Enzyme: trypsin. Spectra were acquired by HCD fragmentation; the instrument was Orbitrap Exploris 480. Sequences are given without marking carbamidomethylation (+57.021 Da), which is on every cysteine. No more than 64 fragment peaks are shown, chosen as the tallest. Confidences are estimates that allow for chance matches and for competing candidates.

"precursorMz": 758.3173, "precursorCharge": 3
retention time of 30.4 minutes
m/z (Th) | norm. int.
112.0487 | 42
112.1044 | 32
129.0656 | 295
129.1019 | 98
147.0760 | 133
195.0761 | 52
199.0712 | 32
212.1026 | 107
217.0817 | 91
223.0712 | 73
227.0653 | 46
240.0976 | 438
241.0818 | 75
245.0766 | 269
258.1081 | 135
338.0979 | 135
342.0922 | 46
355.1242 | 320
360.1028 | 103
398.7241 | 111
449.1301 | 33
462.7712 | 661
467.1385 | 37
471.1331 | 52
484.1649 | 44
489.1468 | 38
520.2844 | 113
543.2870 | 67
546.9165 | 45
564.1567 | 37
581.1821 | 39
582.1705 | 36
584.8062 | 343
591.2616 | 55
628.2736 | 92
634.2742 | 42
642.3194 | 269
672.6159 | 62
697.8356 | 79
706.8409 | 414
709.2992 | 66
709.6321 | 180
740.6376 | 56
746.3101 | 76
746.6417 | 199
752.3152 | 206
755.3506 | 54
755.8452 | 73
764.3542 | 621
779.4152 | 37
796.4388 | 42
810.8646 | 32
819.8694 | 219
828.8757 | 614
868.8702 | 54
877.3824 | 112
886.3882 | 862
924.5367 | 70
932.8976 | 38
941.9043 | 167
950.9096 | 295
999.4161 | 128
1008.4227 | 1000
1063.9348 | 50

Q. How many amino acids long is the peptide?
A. Residue count: 19.

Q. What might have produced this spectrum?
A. EQDEDEDEDEDKPRPSRPS (0.99)

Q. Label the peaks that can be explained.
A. 543.2870 -> y5, 796.4388 -> y7 +PR, 398.7241 -> y7^2, 924.5367 -> y8 +K, 462.7712 -> y8^2, 520.2844 -> y9^2 +D, 584.8062 -> y10^2 +E, 642.3194 -> y11^2 +D, 706.8409 -> y12^2 +E, 764.3542 -> y13^2 +D, 828.8757 -> y14^2 +E, 886.3882 -> y15^2 +D, 950.9096 -> y16^2 +E, 634.2742 -> y16^3, 1008.4227 -> y17^2 +D, 672.6159 -> y17^3, 258.1081 -> b2 +EQ, 779.4152 -> y7-17, 697.8356 -> y12-18^2, 755.3506 -> y13-18^2, 755.8452 -> y13-17^2, 819.8694 -> y14-18^2, 877.3824 -> y15-18^2, 941.9043 -> y16-18^2, 999.4161 -> y17-18^2, 1063.9348 -> y18-17^2, 240.0976 -> b2-18, 241.0818 -> b2-17, 355.1242 -> b3-18, 484.1649 -> b4-18, 752.3152 -> prec-18^3, 217.0817 -> DE-28 internal, 227.0653 -> DE-18 internal, 245.0766 -> DE internal, 342.0922 -> DED-18 internal, 360.1028 -> DED internal, 489.1468 -> DEDE internal